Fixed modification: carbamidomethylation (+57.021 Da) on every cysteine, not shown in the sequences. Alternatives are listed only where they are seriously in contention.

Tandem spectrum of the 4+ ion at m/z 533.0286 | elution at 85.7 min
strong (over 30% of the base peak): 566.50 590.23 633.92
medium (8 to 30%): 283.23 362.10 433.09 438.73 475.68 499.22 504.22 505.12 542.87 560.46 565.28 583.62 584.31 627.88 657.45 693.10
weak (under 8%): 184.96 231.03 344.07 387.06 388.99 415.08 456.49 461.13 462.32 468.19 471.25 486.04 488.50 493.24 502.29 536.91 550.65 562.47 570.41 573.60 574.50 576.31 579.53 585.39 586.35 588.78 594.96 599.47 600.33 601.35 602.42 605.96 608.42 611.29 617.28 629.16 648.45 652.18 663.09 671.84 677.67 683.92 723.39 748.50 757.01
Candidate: DDMAALQAGVHVVVGTPGRVH (very high)
Molecular formula: C91H149N29O28S
Explained intensity: 58%
Bond coverage: 9 of 20
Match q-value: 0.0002
Protein: ATP-dependent RNA helicase eIF4A (tif1, P47943)
Order taken from the database: G9-T16, G18-H21
Identified fragments: 231.03 = b2 | 283.23 = y5^2 | 362.10 = b3 | 433.09 = b4 | 438.73 = y13^3 | 468.19 = y4 | 504.22 = b5 | 505.12 = y15^3 | 542.87 = y16^3 | 565.28 = y5 | 566.50 = y17^3 | 590.23 = y18^3 | 617.28 = b6 | 633.92 = y19^3 | 657.45 = y13^2 | 693.10 = y14^2

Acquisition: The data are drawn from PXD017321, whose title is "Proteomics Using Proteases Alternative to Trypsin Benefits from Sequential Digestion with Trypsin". The specimen is from Schizosaccharomyces pombe OY26. Sample details: strain: oy26; material: whole cell lysate; extract: in-gel digest with AspN. Enzyme: Asp-N. The spectra come from LTQ Orbitrap Elite, and fragmentation was by CID. The fragment scans are low resolution (about ±0.5 m/z).